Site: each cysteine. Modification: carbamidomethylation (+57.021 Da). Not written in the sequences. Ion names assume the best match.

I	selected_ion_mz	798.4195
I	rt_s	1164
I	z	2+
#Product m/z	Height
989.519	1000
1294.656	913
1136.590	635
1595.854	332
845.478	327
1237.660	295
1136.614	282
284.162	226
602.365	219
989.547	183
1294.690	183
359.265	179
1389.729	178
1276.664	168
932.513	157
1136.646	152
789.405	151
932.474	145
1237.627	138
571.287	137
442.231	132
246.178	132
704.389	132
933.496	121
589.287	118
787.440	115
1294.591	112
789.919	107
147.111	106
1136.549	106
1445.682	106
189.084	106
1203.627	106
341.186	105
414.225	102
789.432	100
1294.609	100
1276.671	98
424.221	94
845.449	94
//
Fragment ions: {"y1 +K": 147.111, "y2 +V": 246.178, "y3 +L": 359.265, "y5 +GW": 602.365, "y7 +GW": 845.478, "y8 +S": 932.513, "y9 +G": 989.519, "y10 +F": 1136.590, "y11 +T": 1237.627, "y12 +G": 1294.656, "b2 +TS": 189.084, "y12-H2O": 1276.664, "y13-H2O": 1389.729, "b3-H2O": 284.162, "b4-H2O": 341.186, "b5-H2O": 442.231, "b6-H2O": 589.287, "precursor-H2O++": 789.405}
Leading candidate: TSIGTFGSGWGWLVK
Est. probability: 0.99
Modified residues: none; Theoretical neutral mass: 1594.8144 Da; Intensity explained: 61%; Backbone bonds with an ion: 11 of 14; Precursor neutral mass: 1594.824 Da; Stretches of unproven order: T1-S2, G9-W10, G11-W12

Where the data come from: The origin of the sample is Pseudomonas syringae. enzyme=trypsin. Instrument | TripleTOF 5600.